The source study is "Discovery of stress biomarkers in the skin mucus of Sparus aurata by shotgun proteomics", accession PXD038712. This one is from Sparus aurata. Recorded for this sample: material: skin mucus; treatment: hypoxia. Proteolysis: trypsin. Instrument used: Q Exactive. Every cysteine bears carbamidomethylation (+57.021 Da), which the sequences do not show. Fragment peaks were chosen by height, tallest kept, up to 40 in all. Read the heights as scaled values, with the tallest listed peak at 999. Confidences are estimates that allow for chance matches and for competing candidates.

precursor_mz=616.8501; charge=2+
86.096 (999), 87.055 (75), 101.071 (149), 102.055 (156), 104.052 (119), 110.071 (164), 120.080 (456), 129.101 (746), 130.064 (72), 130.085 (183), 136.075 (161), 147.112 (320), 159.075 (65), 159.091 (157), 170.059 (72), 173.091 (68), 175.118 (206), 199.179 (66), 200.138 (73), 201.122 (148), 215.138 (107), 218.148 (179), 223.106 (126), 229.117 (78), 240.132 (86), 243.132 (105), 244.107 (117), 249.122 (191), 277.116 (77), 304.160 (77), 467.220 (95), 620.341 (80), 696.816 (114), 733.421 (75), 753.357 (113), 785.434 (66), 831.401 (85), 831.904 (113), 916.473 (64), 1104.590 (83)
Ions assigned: 147.112 -> y1 +K | 218.148 -> y2 +A | 620.341 -> y6 | 733.421 -> y7 +L | 1104.590 -> y10 +EEL | 785.434 -> b7 | 916.473 -> b8 +M | 129.101 -> y1-18 | 130.085 -> y1-17 | 200.138 -> y2-18 | 201.122 -> y2-17 | 240.132 -> b2-18 | 86.096 -> Imm-L/I | 102.055 -> Imm-E | 104.052 -> Imm-M
Best candidate: KEELLTAMVAK
ID confidence: very strong, 99%
Bond coverage: 7 of 10
Protein: Coronin (CORO7, A0A671Y994)
Protein positions: 897-907
Species: Sparus aurata